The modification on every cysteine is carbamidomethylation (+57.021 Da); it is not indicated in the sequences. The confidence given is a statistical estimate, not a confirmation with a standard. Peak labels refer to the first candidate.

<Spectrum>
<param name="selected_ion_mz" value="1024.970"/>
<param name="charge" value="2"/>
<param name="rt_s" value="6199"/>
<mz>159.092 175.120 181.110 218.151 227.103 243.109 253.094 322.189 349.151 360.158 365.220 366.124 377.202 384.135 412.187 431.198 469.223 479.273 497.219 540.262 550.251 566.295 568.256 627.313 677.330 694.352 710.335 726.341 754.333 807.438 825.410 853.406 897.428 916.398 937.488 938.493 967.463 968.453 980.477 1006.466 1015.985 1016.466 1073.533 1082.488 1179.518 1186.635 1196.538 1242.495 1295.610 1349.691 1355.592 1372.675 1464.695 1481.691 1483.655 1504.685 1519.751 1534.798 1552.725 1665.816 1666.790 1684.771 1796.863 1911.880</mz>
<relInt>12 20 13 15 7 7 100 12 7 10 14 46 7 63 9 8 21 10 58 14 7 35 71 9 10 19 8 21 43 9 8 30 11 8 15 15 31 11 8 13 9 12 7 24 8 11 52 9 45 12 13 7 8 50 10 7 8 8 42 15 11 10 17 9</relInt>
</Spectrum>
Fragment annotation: 218.151: y2 | 365.220: y3 | 566.295: y5 | 694.352: y6 | 807.438: y7 | 1196.538: y10 | 1295.610: y11 | 1481.691: y12 | 1552.725: y13 | 1665.816: y14 | 1796.863: y15 | 1911.880: y16 | 253.094: b2 | 384.135: b3 | 497.219: b4 | 568.256: b5 | 754.333: b6 | 853.406: b7 | 1355.592: b11 | 1483.655: b12 | 916.398: b15^2 | 677.330: y6-NH3 | 1179.518: y10-NH3 | 366.124: b3-H2O | 550.251: b5-H2O | 469.223: a4 | 540.262: a5 | 726.341: a6 | 825.410: a7 | 1016.466: prec-NH3^2 | 349.151: int(SNF) | 360.158: int(DML) | 431.198: int(DMLA) | 159.092: imm(W)
Assignment: HDMLAWVNDCLQSNFAK - almost certain
Bonds covered: 12 of 16; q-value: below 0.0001; Measured neutral mass: 2047.925 Da; Order not shown by the fragments: N8-C10, S13-N14, A16-K17

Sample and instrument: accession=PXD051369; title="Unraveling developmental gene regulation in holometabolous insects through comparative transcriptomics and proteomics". Sample organism: Bombyx mori. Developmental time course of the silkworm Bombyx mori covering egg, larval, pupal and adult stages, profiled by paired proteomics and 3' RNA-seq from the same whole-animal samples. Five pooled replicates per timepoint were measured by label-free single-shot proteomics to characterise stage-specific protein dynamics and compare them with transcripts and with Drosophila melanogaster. Experimental condition: material: whole animal; time: pupa, day 3 post-pupation; stage: pupa. The protease here was trypsin. Instrument: Orbitrap Exploris 480, HCD.